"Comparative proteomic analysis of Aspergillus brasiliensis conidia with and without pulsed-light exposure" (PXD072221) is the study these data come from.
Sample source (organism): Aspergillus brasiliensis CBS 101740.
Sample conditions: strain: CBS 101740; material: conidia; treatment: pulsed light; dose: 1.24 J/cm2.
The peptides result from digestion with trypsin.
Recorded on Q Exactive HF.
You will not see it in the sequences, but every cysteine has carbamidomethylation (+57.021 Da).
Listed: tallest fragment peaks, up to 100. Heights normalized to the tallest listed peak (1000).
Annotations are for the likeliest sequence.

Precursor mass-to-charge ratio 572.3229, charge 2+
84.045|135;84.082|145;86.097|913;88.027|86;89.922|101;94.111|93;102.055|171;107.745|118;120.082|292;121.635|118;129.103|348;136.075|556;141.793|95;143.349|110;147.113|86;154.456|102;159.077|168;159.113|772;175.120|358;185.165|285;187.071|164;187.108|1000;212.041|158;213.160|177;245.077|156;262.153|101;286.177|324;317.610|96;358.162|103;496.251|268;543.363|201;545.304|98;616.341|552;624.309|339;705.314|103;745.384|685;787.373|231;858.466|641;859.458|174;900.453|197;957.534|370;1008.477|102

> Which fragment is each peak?
y1	175.120
y4	545.304
y5	616.341
y6	745.384
y7	858.466
y8	957.534
b2	187.108
b3	286.177
a2	159.113
int. VL-CO	185.165
int. VL	213.160
imm E-H2O	84.045
imm L/I	86.097
imm E	102.055

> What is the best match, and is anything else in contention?
SVVLEAIQER
Chance of being right: 0.99

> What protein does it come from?
Carbonic anhydrase (ASPBRDRAFT_131418, A0A1L9UD93), residues 227 to 236.